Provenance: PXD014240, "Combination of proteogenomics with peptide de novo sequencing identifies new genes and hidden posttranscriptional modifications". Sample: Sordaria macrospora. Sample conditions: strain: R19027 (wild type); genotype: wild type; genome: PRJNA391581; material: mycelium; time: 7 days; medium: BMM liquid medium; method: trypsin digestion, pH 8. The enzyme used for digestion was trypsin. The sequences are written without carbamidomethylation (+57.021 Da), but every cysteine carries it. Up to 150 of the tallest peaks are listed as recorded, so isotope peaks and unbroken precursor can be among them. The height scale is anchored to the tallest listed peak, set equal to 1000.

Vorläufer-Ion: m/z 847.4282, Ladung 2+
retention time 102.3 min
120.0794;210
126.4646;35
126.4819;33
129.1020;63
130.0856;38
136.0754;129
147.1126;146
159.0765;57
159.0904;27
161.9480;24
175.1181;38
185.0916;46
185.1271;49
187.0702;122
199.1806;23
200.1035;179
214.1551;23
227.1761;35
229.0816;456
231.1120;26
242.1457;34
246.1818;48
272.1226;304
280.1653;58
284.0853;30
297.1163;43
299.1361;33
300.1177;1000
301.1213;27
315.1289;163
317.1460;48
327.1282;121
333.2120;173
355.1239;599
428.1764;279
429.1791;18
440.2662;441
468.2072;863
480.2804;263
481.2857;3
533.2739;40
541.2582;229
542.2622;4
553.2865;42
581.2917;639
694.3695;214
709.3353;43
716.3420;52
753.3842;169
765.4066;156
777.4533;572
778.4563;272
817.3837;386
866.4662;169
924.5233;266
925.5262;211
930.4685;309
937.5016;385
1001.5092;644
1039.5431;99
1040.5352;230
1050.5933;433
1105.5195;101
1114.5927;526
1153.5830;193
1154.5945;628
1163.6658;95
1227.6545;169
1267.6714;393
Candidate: (+42.01)-ADAQLNDFPSLFSVK
Conf.: near certain, 99%
Mods: acetylation on the N-terminus; Explained intensity: 36%; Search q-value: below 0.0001; Taxon: Sordaria macrospora; Precursor neutral mass: 1692.842 Da; Residues whose order the peaks leave open: A1-D2, P9-L11
Fragment matches:
  300.12 b(3)
  777.45 y(7)
  229.08 b(2)
  272.12 a(3)
  428.18 b(4)
  778.46 y(7) isotope
  924.52 y(8)
  480.28 y(4)
  541.26 b(5)
  925.53 y(8) isotope
  120.08 imm. F
  1153.58 y(10)
  333.21 y(3)
  315.13 int. DAQ
  147.11 y(1)
  1039.54 y(9)
  129.10 y(1)-H2O
  246.18 y(2)
  130.09 y(1)-NH3
  301.12 b(3) isotope
  429.18 b(4) isotope
  542.26 b(5) isotope
  481.29 y(4) isotope